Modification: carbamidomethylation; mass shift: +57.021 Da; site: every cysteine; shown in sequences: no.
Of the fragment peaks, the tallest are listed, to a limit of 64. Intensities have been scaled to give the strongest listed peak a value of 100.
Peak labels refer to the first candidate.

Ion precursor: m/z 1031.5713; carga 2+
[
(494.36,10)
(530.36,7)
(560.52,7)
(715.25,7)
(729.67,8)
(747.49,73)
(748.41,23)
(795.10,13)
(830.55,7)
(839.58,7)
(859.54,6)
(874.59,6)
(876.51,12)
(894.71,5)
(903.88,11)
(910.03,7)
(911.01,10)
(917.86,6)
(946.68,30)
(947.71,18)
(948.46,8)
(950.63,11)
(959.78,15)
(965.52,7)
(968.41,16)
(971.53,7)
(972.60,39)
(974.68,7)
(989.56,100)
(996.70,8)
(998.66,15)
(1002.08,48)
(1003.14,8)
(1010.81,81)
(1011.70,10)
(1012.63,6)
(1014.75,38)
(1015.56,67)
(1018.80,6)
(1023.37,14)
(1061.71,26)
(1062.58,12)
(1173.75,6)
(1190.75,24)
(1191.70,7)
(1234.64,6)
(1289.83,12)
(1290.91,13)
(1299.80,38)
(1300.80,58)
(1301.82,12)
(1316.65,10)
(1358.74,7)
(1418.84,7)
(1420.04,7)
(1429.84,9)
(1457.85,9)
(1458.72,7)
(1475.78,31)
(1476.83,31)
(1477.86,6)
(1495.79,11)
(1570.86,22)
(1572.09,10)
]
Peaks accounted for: no assignments
Leading candidate: no reliable match
Observed mass: 2061.128 Da

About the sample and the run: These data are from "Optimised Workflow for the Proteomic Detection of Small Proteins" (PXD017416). Taxonomy: Bacillus subtilis subsp. subtilis str. 168. Sample conditions: strain: 168 trp+; material: cells; extract: Lys-C digest; method: LTQ Orbitrap Elite, CID. Fragmentation was done with CID. The fragment scans are low resolution (about ±0.5 m/z).